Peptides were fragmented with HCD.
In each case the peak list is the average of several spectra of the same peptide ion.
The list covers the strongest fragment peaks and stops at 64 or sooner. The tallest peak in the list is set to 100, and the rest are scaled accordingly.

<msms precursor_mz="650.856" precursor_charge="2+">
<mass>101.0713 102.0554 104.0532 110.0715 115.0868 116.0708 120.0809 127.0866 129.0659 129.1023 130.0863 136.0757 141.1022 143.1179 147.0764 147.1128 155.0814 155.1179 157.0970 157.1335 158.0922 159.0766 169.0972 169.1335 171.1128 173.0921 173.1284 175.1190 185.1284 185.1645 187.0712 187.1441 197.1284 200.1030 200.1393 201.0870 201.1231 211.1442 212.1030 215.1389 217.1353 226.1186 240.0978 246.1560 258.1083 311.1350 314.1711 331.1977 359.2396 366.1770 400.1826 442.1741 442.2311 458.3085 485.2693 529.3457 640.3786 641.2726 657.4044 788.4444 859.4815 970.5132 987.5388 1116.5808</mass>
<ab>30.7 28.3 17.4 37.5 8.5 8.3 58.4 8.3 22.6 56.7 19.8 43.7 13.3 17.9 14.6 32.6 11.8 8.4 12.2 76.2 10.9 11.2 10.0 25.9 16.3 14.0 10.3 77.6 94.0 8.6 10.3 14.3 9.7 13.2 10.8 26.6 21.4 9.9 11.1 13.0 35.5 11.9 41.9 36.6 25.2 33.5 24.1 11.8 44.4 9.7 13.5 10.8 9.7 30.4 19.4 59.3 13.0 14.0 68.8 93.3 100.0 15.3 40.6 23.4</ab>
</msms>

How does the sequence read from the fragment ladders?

The precursor ion (m/z 650.856, charge 2+) has a neutral mass of 1299.697 Da.

y series (read from the C-terminus; start 19.018, water plus a proton):
y1 175.1190: +156.1012 = R
y2 246.1560: +71.0370 = A
y3 359.2396: +113.0836 = L/I
y4 458.3085: +99.0689 = V
y5 529.3457: +71.0372 = A
y6 657.4044: +128.0587 = Q
y7 788.4444: +131.0400 = M
y8 859.4815: +71.0371 = A
y9 987.5388: +128.0573 = Q
y10 1116.5808: +129.0420 = E
Gap between the last y ion and the whole peptide (MH+): 184.12 = perhaps A + L/I (order unknown)

Stepping through the b ions from the N-terminus, beginning from a proton (1.007):
b2 185.1284: +184.1211 = perhaps A + L/I (order unknown)
b3 314.1711: +129.0427 = E
b4 442.2311: +128.0600 = Q

So far the sequence reads (184.1211 Da)EQAMQAVLAR, with masses in place of the unread parts. Mass does not tell L from I, so L stands for either.

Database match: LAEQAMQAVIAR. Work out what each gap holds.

184.1211 Da is LA, whose residues add up to 184.121.
The peptide's calculated mass is 1299.697 Da.

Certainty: 99%
Ions assigned:
* 101.07 = imm. Q
* 102.06 = imm. E
* 104.05 = imm. M
* 143.12 = int AV-CO
* 157.13 = a2+
* 158.09 = y1-NH3+
* 171.11 = int AV
* 173.09 = int AE-CO
* 175.12 = y1+
* 185.13 = b2+
* 200.10 = int QA
* 201.09 = int AE
* 240.10 = int EQ-H2O
* 246.16 = y2+
* 258.11 = int EQ
* 314.17 = b3+
* 359.24 = y3+
* 400.18 = int AEQA
* 442.23 = b4+
* 458.31 = y4+
* 529.35 = y5+
* 640.38 = y6-NH3+
* 657.40 = y6+
* 788.44 = y7+
* 859.48 = y8+
* 970.51 = y9-NH3+
* 987.54 = y9+
* 1116.58 = y10+